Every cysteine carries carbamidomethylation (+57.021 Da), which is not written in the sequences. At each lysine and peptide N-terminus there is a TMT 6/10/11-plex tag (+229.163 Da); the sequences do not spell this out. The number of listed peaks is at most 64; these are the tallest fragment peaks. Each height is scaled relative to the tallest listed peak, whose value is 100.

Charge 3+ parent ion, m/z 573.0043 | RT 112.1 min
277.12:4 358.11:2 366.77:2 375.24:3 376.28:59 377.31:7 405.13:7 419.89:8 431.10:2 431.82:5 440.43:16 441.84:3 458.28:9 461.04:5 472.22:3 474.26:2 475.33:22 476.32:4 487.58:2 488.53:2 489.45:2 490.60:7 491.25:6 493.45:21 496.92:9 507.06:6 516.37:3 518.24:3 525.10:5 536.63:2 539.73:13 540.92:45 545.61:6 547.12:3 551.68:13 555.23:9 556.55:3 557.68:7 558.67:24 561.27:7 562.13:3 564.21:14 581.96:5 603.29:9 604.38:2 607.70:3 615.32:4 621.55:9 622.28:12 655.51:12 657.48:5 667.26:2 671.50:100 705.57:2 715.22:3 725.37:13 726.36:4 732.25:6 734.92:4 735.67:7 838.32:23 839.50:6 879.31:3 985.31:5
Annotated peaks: 376.28 [y_1]; 475.33 [y_2]; 603.29 [y_3]; 732.25 [y_4]; 879.31 [y_5]; 440.43 [y_5^2]; 496.92 [y_6^2]; 581.96 [y_8^2]; 555.23 [b_3]; 725.37 [b_5]; 838.32 [b_6]; 493.45 [b_7^2]; 671.50 [b_10^2]; 358.11 [y_1-H2O]; 458.28 [b_2 or y_2-NH3]; 621.55 [y_9-H2O^2 or b_9^2]; 377.31 [y_1 iso1]; 476.32 [y_2 iso1]; 604.38 [y_3 iso1]; 726.36 [b_5 iso1]; 839.50 [b_6 iso1]
Best candidate: LDPGLIM[Oxidation]EQVK [0.99]
Formula: C71[13C]8H135N15[15N]2O22S; Monoisotopic mass: 1715.9897 Da; Error: +0.8 ppm; From protein: Mitochondrial import inner membrane translocase subunit Tim13 (TIMM13, Q9Y5L4)

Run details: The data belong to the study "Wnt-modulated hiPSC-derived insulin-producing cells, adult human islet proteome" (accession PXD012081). Biological source: Homo sapiens. Conditions of this sample: run type: fraction series; material: hiPSC-derived pancreatic endocrine cells and adult pancreatic islets (mixed in TMT pool); extract: basic pH reversed-phase peptide fraction. Proteins were subjected to digestion with trypsin. MS/MS on Orbitrap Fusion, fragmentation by CID. Fragment masses are of low resolution, good to about 0.5 m/z.